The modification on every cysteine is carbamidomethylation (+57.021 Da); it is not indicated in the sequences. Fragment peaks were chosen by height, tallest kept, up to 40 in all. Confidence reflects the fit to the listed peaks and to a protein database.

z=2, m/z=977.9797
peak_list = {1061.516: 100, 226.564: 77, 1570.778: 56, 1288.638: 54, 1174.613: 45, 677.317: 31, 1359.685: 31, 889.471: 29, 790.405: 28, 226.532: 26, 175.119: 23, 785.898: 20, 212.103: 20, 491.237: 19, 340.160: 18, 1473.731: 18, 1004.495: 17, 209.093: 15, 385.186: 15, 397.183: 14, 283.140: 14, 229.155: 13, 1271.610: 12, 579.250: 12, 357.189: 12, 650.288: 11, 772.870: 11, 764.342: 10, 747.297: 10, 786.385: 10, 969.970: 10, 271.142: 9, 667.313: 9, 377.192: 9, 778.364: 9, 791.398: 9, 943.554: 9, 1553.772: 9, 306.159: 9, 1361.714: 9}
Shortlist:
1. VGNNPNANIGDVIWNAMR [99%]
Formula: C83H131N27O26S; Calculated monoisotopic mass: 1953.9479 Da; Mass error: -1.6 ppm; Share of listed intensity explained: 74%; Protein: ABC transporter substrate-binding protein (CBS1_01965, A0ABX5QQA2); Location: 385-402; Species: Fervidobacterium changbaicum
Annotated peaks: 175.119 [y1+]; 212.103 [internal-NP]; 271.142 [b3+]; 283.140 [internal-PNA]; 306.159 [y2+]; 357.189 [a4+]; 377.192 [y3+]; 385.186 [b4+]; 397.183 [internal-NPNA]; 491.237 [y4+]; 579.250 [b6-NH3+]; 650.288 [b7-NH3+]; 667.313 [b7+]; 677.317 [y5+]; 764.342 [b8-NH3+]; 785.898 [y14++]; 790.405 [y6+]; 889.471 [y7+]; 1004.495 [y8+]; 1061.516 [y9+]; 1174.613 [y10+]; 1271.610 [y11-NH3+]; 1288.638 [y11+]; 1359.685 [y12+]; 1473.731 [y13+]; 1553.772 [y14-NH3+]; 1570.778 [y14+]

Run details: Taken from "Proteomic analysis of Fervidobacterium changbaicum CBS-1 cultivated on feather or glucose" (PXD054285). The sample was prepared from Fervidobacterium changbaicum. Sample conditions: strain: CBS-1; genome: CP026721. Enzymatic digestion was performed using trypsin. Tandem mass spectra were obtained on Orbitrap Exploris 480.